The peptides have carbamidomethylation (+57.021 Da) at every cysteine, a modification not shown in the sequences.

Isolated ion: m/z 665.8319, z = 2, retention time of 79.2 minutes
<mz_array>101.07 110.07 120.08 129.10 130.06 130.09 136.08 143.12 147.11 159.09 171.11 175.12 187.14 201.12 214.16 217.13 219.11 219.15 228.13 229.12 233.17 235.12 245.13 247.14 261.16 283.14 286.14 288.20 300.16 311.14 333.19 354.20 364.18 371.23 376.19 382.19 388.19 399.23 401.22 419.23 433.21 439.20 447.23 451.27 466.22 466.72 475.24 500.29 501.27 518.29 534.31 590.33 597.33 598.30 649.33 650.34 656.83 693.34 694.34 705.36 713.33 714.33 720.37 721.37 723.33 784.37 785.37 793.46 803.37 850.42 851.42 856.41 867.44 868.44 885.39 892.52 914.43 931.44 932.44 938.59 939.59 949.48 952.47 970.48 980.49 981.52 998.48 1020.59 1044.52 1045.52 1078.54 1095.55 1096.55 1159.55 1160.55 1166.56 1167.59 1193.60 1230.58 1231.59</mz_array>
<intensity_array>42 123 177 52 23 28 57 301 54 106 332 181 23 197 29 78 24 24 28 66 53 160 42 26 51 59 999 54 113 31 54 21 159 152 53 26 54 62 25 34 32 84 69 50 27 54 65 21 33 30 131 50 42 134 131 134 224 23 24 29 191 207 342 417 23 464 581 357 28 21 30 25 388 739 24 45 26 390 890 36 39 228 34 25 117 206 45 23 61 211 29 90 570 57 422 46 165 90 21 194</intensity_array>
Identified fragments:
  147.11 y1
  333.19 y2
  590.33 y5
  705.36 y6
  949.48 y8
  475.24 y8^2
  1096.55 y9
  1193.60 y10
  235.12 b2
  382.19 b3
  885.39 b8
  998.48 b9
  129.10 y1-H2O
  130.09 y1-NH3
  1078.54 y9-H2O
  364.18 b3-H2O
  723.33 b6-H2O
  970.48 a9
  656.83 precursor-H2O^2
  110.07 immonium H
  120.08 immonium F
  159.09 immonium W
Top candidate: HPFPFDGSLWK - confident, 98%
PTMs: none
Molecular formula: C66H87N15O15
Theoretical neutral mass: 1329.6506 Da
Precursor mass error: -1.0 ppm
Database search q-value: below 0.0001
From protein: Lipase (TGME49_262400, S8F4M1)
Protein positions: 1254-1264
Order not fixed by the main ion series: P4-F5, G7-S8
Apparently also in the isolation window: VADLFADM(ox)YLR (2+, m/z 665.33): b2 171.11, y1 175.12, b3 286.14, y2 288.20, b4 399.23, y3 451.27, y4 598.30, y5 713.33, y6 784.37, y7 931.44, y8 1044.52, y9 1159.55, y10 1230.58

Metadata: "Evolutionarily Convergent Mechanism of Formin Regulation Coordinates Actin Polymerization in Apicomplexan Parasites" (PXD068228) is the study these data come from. Sample species: Toxoplasma gondii ME49. Experimental condition: strain: ME49; extract: in-gel tryptic digest. Digested with trypsin. Instrument | Orbitrap Eclipse.